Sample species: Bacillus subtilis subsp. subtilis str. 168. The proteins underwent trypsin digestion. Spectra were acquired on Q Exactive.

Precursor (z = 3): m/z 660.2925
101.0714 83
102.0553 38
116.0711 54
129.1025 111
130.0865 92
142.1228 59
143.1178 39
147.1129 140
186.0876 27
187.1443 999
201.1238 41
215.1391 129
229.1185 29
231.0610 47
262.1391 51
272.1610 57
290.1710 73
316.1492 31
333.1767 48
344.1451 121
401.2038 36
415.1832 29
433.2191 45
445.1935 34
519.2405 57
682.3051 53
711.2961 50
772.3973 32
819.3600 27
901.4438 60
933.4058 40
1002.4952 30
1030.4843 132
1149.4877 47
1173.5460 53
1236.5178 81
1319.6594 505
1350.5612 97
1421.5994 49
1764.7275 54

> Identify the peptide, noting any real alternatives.
TIDDIANSTDNHYGEADK
Estimated confidence: confident, 99%

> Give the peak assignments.
102.06 [immonium E] | 129.10 [y1-H2O] | 130.09 [y1-NH3] | 147.11 [y1] | 186.09 [internal-AN] | 187.14 [a2] | 201.12 [internal-ID-CO] | 215.14 [b2] | 229.12 [internal-ID] | 231.06 [internal-DD] | 262.14 [y2] | 316.15 [y3-NH3] | 333.18 [y3] | 344.15 [internal-IDD] | 415.18 [internal-DDIA] | 445.19 [b4] | 519.24 [y5] | 682.31 [y6] | 711.30 [y13(2+)] | 819.36 [y7] | 933.41 [y8] | 1149.49 [y10] | 1236.52 [y11] | 1350.56 [y12] | 1421.60 [y13] | 1764.73 [y16]

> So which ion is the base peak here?
The peak at m/z 187.1443 is assigned to a2, which represents the first 2 residues (TI), charge 1+, minus CO.